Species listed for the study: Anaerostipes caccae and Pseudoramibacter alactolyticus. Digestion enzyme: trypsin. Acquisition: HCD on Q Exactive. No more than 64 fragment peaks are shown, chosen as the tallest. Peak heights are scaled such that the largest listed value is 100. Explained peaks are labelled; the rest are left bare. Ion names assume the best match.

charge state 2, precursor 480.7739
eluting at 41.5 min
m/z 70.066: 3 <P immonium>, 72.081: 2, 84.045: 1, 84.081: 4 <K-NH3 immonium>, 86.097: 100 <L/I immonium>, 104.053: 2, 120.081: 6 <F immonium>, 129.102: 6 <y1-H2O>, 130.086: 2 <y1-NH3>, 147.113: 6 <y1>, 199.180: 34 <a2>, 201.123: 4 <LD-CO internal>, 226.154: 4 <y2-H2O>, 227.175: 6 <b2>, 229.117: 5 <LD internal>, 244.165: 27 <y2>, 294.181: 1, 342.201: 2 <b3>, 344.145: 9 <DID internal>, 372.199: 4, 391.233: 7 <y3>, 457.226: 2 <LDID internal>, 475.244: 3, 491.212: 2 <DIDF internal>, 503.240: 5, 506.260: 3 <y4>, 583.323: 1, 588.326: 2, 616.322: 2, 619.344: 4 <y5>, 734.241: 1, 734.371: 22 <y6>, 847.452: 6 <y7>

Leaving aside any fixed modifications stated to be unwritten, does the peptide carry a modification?
No modifications to list.

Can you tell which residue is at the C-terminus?
K, that is, lysine.

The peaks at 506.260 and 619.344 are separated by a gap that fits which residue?
The residue mass of leucine or isoleucine (L/I) is 113.084, which matches the gap of 113.084.

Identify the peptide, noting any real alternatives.
LLDIDFPK
Probability correct: 99%

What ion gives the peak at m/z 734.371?
The m/z 734.371 peak is y6, meaning the last 6 residues (DIDFPK), charge 1+.